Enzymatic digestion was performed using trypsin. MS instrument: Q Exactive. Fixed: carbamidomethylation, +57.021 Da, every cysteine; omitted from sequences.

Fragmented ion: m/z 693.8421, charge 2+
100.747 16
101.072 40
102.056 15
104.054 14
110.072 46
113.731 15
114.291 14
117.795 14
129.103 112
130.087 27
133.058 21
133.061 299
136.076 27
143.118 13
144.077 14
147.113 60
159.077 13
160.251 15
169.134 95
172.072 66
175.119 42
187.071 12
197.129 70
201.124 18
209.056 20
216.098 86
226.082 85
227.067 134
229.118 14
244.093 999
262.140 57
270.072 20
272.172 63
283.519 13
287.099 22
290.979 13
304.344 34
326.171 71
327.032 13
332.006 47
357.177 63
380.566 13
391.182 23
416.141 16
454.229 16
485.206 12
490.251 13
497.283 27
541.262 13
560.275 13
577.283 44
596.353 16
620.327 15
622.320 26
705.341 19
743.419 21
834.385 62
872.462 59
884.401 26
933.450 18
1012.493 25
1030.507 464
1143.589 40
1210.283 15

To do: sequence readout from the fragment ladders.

The 2+ precursor ion, m/z 693.8421, has neutral mass 1385.670 Da.

y series (read from the C-terminus; start 19.018, water plus a proton):
y1 147.113: +128.095 = K
y2 262.140: +115.027 = D
y3 391.182: +129.042 = E
y4 490.251: +99.069 = V
y5 577.283: +87.032 = S
y6 705.341: +128.058 = Q
y7 834.385: +129.044 = E
y8 933.450: +99.065 = V
y9 1030.507: +97.057 = P
y10 1143.589: +113.082 = L/I
What is left from the last y ion to MH+: 243.09 = a gap that fits D + Q, or E + N, or G + W (order open)

b-ion ladder, read starting at the N-terminus, from a single proton (1.007):
b2 244.093: +243.086 = a gap that fits D + Q, or E + N, or G + W (order open)
b3 357.177: +113.084 = L/I
b4 454.229: +97.052 = P

Partial sequence: {243.086}LPVEQSVEDK. L stands for leucine or isoleucine, which have the same mass.

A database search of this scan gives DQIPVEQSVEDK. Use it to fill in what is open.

The gap of 243.086 is DQ, calculated 243.086.
Whole peptide: calculated 1385.667 Da, measured 1385.670.

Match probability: 99%
Assigned peaks:
y1+ 147.113
y2+ 262.140
y3+ 391.182
y4+ 490.251
y5+ 577.283
y6+ 705.341
y7+ 834.385
y8+ 933.450
y9+ 1030.507
y10+ 1143.589
b2+ 244.093
b3+ 357.177
b4+ 454.229
y1-H2O+ 129.103
y1-NH3+ 130.087
y9-H2O+ 1012.493
b2-H2O+ 226.082
b2-NH3+ 227.067
a2+ 216.098
int(PV-CO) 169.134
int(PV) 197.129
int(VE-CO) 201.124
int(VE) 229.118
int(PVE) 326.171
int(PVEQS) 541.262
immonium Q 101.072
immonium E 102.056